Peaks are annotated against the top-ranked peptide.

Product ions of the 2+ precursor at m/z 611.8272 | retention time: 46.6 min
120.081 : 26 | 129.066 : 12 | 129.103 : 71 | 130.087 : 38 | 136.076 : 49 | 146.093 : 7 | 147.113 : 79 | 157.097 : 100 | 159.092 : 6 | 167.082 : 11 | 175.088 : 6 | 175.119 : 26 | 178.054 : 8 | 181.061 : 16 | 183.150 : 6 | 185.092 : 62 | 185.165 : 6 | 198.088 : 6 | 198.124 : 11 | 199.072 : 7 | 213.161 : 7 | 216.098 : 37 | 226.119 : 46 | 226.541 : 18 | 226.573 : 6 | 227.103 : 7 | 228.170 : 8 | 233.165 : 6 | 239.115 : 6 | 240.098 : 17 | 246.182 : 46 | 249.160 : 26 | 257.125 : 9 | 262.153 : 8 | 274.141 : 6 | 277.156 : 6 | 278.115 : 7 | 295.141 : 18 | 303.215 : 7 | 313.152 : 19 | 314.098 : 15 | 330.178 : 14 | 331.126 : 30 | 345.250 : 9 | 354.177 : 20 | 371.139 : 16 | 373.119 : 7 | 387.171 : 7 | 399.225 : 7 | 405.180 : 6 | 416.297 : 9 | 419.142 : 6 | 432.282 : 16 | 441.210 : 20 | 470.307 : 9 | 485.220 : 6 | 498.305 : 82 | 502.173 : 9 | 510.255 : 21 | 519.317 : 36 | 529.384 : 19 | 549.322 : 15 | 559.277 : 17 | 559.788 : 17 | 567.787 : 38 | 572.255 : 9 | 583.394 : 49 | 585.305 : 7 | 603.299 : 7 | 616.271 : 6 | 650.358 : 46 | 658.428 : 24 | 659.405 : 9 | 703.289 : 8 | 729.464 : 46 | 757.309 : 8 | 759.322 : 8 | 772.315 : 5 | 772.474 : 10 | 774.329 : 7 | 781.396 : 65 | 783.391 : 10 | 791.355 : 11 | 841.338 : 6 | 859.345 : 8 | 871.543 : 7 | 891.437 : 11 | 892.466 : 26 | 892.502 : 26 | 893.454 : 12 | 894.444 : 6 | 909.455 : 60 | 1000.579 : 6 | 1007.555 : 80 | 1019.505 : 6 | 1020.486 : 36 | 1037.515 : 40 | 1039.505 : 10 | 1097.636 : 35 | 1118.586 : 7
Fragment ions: y1 +R 175.119 | y2 +K 303.215 | y3 +L 416.297 | y4 +L 529.384 | y5 +E 658.428 | y6 +A 729.464 | y8 +DY 1007.555 | b2 +SQ 216.098 | b3 +D 331.126 | y9-NH3 1118.586 | b2-H2O 198.088 | b2-NH3 199.072 | b3-NH3 314.098 | imm(Y) 136.076
Best hit: SQDYAELLKR 0.99
Mods: none
Theoretical neutral mass: 1221.6354 Da
Error: +3.7 ppm
Share of listed intensity explained: 18%
Protein: Metal-dependent hydrolase related to alanyl-tRNA synthetase HxxxH domain protein (Ferpe_0979, H9UC46)
Taxon: Fervidobacterium pennivorans
Precursor neutral mass: 1221.640 Da
Termini: one end was not made by the enzyme
Order taken from the database: S1-Q2

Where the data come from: The sample derives from Fervidobacterium pennivorans DSM 9078. Recorded for this sample: strain: DSM 9078; genome: CP003260. Digestion: trypsin. Measurements were performed with Orbitrap Exploris 480 as the instrument.